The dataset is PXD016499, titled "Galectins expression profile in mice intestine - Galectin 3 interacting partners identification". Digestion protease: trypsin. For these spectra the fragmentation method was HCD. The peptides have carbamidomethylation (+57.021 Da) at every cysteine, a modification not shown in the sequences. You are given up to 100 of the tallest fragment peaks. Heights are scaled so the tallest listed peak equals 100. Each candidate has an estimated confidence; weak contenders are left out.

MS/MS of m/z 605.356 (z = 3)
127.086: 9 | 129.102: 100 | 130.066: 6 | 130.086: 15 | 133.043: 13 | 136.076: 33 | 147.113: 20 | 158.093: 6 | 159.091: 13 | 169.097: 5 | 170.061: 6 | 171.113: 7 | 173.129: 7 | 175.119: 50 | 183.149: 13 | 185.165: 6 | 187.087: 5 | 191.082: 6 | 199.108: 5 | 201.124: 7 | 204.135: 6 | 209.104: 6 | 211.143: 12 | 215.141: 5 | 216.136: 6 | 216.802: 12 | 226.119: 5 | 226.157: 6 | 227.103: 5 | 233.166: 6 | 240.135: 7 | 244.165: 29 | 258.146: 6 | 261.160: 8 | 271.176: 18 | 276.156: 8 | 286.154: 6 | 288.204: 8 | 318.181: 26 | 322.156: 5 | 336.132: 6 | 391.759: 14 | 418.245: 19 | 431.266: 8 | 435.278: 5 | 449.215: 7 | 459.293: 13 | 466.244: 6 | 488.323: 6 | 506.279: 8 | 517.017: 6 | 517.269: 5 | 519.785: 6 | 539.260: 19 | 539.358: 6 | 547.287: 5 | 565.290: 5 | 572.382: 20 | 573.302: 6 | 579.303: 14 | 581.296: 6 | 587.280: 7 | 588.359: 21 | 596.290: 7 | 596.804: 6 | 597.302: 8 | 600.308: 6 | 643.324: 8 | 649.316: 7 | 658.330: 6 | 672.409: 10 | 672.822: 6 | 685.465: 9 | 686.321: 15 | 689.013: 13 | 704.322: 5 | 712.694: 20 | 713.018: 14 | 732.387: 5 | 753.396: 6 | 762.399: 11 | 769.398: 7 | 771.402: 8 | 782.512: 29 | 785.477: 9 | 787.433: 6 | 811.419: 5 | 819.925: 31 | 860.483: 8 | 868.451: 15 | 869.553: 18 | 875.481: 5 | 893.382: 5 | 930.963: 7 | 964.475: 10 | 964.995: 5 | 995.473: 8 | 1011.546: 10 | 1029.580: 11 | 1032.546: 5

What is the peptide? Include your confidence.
{"IKELTSICSPIISKPK": "99%"}

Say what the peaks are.
y1-H2O	129.102
y1-NH3	130.086
imm C(cam)	133.043
y1	147.113
y2-H2O	226.157
y2	244.165
y7++	391.759
y8++	435.278
y4	459.293
y9-H2O++	506.279
int(PIISK)	539.358
b10++	565.290
y5	572.382
y6	685.465
y7	782.512
b7	785.477
y8	869.553
y9-H2O	1011.546
y9	1029.580
b9	1032.546

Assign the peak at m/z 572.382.
The ion observed at m/z 572.382 is y5. It represents the last 5 residues (ISKPK), charge 1+.

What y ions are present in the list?
y1, y2, y4, y5, y6, y7, y8 and y9.

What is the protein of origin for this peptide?
Heat shock 70 kDa protein 4 (Hspa4, Q61316), residues 773 to 788.

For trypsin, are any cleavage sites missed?
The chain stayed uncut after K2, which makes 1.